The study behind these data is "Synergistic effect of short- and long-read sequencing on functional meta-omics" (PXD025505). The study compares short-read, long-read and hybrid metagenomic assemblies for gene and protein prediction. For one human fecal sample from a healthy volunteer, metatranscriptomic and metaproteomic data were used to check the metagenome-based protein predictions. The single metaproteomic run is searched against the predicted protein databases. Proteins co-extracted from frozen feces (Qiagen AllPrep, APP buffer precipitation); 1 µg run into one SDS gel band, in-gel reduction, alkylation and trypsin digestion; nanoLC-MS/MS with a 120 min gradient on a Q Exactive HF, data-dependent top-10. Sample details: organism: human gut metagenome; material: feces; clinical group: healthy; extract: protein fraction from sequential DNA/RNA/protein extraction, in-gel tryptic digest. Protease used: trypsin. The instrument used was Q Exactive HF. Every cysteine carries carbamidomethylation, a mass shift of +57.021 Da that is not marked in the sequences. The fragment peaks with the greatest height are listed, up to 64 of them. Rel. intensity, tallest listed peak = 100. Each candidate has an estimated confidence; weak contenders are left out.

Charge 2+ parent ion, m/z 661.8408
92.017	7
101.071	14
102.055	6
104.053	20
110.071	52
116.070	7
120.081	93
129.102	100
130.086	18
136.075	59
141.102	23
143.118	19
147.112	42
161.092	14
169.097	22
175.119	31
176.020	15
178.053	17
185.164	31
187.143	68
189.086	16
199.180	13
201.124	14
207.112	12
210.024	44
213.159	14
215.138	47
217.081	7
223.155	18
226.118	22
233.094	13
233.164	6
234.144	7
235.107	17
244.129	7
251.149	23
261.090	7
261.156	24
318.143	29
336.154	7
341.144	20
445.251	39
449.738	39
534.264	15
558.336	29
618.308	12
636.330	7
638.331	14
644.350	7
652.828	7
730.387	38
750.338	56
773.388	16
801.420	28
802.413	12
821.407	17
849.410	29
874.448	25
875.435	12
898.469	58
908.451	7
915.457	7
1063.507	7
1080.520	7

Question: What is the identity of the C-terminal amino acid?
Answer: The residue is lysine (K).

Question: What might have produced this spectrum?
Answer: TSFLTHEVFNK (confident)

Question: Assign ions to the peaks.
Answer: 129.102 y1-H2O, 120.081 imm F, 110.071 imm H, 147.112 y1, 318.143 b3-H2O, 874.448 y7, 261.156 y2, 130.086 y1-NH3, 189.086 b2, 773.388 y6, 161.092 a2, 636.330 y5, 336.154 b3, 244.129 y2-NH3, 652.828 precursor-H2O^2, 915.457 b8, 102.055 imm E